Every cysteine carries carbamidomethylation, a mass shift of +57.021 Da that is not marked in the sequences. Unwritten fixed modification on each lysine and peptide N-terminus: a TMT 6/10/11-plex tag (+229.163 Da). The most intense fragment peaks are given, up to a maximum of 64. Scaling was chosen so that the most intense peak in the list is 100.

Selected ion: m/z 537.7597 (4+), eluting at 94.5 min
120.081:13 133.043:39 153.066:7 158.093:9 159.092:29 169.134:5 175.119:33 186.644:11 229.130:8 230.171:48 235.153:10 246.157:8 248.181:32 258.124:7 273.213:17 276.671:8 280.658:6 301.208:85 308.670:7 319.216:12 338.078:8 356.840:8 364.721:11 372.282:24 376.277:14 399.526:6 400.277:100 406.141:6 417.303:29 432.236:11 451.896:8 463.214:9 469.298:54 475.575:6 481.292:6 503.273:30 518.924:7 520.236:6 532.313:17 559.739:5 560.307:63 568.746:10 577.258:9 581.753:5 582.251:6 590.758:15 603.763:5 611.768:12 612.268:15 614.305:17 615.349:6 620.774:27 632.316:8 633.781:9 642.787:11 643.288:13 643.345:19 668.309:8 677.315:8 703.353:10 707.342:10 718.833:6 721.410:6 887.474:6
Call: unknown
Neutral mass: 2147.010 Da

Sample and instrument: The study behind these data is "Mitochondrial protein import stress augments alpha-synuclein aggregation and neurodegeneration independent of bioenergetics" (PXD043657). Organism: Mus musculus. Experimental condition: material: spinal cord, Triton X-100 insoluble fraction; extract: 0.5% Triton X-100 insoluble fraction. Digestion was done with trypsin. The spectra were recorded on Orbitrap Fusion Lumos.